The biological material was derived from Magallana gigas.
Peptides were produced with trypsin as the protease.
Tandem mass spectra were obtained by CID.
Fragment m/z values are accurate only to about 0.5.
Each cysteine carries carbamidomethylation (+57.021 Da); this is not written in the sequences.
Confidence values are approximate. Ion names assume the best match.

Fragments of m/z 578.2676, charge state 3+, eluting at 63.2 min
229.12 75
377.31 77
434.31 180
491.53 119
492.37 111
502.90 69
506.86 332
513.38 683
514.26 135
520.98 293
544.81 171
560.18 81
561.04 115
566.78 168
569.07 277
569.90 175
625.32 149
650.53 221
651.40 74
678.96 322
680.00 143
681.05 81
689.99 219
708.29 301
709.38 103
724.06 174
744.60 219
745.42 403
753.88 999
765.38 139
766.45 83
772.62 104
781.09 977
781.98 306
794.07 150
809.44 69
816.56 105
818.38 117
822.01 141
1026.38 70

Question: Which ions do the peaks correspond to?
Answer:
m/z 781.09: y12++
m/z 513.38: y8++
m/z 678.96: b11++
m/z 708.29: b6
m/z 520.98: y12+++
m/z 650.53: y10++
m/z 744.60: b12++
m/z 434.31: b4
m/z 724.06: y11++
m/z 544.81: y13+++
m/z 794.07: b13++
m/z 765.38: y6
m/z 816.56: y13++
m/z 709.38: b6 13C
m/z 766.45: y6 13C
m/z 377.31: y3
m/z 229.12: y2-NH3

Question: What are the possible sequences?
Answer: TANFHHPYSWDMVK
P(correct): 99%

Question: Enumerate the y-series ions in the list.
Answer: y3, y6, y8, y10, y11, y12 and y13.